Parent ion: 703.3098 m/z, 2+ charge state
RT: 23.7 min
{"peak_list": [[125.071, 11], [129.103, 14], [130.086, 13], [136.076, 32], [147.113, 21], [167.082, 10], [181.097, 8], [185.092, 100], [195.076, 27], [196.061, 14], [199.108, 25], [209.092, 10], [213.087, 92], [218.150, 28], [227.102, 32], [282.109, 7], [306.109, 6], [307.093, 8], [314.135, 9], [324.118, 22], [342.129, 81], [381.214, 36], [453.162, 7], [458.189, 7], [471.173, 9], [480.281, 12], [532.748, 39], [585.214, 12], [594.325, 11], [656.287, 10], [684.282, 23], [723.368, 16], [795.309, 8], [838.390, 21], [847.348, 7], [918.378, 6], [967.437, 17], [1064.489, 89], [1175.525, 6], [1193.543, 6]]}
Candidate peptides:
1) DPEPEDENVYAK [almost certain, 99%]
Molecular formula: C60H88N14O25; Calculated monoisotopic mass: 1404.6045 Da; Explained intensity: 89%; Backbone bonds with an ion: 10 of 11; From protein: NADH dehydrogenase [ubiquinone] 1 beta subcomplex subunit 11, mitochondrial (Ndufb11, O09111); Protein positions: 56-67; Taxon: Mus musculus; Neutral mass: 1404.605 Da; Peptide ends: one end was not made by the enzyme
Peak annotations:
- 147.113: y1 +K
- 218.150: y2 +A
- 381.214: y3 +Y
- 480.281: y4 +V
- 594.325: y5 +N
- 723.368: y6 +E
- 838.390: y7 +D
- 967.437: y8 +E
- 1064.489: y9 +P
- 532.748: y9++
- 1193.543: y10 +E
- 213.087: b2 +DP
- 342.129: b3 +E
- 129.103: y1-H2O
- 130.086: y1-NH3
- 1175.525: y10-H2O
- 195.076: b2-H2O
- 324.118: b3-H2O
- 185.092: a2
- 314.135: a3
- 199.108: int(PE-CO)
- 209.092: int(PE-H2O)
- 227.102: int(PE)
- 458.189: int(DENV)
- 471.173: int(EPED)
- 585.214: int(PEDEN)
- 684.282: int(PEDENV)
- 136.076: immonium Y

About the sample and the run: The specimen is from Mus musculus. The sample: material: kidney mitochondrial membranes; genotype: wild type; health: healthy; time: age 4-5 weeks. Proteins were proteolysed with trypsin. MS/MS on Q Exactive HF, fragmentation by HCD.